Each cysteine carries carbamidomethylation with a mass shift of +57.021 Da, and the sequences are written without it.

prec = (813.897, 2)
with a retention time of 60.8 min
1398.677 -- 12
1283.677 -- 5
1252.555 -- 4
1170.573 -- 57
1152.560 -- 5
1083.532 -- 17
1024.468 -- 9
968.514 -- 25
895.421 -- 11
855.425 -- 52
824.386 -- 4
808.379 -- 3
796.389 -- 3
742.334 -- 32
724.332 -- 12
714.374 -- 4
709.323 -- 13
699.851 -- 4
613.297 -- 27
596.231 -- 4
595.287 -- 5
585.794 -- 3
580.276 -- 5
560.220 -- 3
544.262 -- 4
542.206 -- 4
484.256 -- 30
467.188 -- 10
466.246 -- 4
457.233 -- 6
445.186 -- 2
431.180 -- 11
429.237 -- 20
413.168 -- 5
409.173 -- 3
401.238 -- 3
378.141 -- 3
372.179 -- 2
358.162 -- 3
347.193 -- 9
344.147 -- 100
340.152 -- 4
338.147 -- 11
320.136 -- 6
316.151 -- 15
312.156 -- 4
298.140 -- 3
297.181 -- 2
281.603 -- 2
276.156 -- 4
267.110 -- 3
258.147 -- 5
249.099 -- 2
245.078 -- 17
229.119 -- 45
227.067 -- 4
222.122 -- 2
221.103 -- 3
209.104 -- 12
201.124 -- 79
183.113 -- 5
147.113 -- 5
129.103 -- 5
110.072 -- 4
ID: VEDISDILEEHAEK [99%]
Modifications: none
Molecular formula: C69H111N17O28
Monoisotopic mass: 1625.7784 Da
Intensity explained: 86%
Bond coverage: 12 of 13
Organism: Homo sapiens
Peak identities: y1 147.113 | y2 276.156 | y3 347.193 | y4 484.256 | y5 613.297 | y6 742.334 | y7 855.425 | y8 968.514 | y9 1083.532 | y10 1170.573 | y10^2 585.794 | y12 1398.677 | y12^2 699.851 | b2 229.119 | b3 344.147 | b4 457.233 | b5 544.262 | y1-H2O 129.103 | y2-H2O 258.147 | y4-H2O 466.246 | y5-H2O 595.287 | y6-H2O 724.332 | y10-H2O 1152.560 | a2 201.124 | a3 316.151 | a4 429.237 | internal HA 209.104 | internal ED-H2O 227.067 | internal ED 245.078 | internal EH-H2O 249.099 | internal EH 267.110 | internal EHA-H2O 320.136 | internal EHA 338.147 | internal EDI-H2O 340.152 | internal EDI 358.162 | internal LEE 372.179 | internal DISD 431.180 | internal EEHA 467.188 | Imm-H 110.072

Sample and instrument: Sample source (organism): Homo sapiens. Frag. method: HCD.